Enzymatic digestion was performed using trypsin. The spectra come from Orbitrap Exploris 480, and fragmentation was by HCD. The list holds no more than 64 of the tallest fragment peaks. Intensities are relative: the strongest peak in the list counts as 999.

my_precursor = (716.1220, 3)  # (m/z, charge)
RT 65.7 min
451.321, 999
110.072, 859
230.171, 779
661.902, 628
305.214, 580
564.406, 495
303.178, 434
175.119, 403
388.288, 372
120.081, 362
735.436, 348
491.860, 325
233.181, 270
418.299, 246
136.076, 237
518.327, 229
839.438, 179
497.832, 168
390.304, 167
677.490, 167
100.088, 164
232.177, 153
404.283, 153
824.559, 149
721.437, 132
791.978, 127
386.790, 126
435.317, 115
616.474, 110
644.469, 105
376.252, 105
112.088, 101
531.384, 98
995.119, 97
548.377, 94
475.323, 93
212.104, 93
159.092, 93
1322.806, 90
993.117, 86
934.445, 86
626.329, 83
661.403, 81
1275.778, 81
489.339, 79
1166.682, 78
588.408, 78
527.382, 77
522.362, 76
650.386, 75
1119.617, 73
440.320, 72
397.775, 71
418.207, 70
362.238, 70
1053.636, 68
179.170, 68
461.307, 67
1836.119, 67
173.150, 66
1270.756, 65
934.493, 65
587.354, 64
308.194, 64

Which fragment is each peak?
imm(F) at 120.081, cleaved tag at 305.214, b(1) at 362.238, b(2)²⁺ at 397.775, y(1) at 451.321, b(4)²⁺ at 497.832, y(2) at 564.406, b(7)²⁺ at 661.902, y(3) at 677.490, b(8)²⁺ at 735.436, b(9)²⁺ at 791.978, y(4) at 824.559, y(6) at 1053.636, b(7) at 1322.806

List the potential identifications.
(+304.21)-GK(+304.21)ISVNDFIIK(+304.21) (almost certain)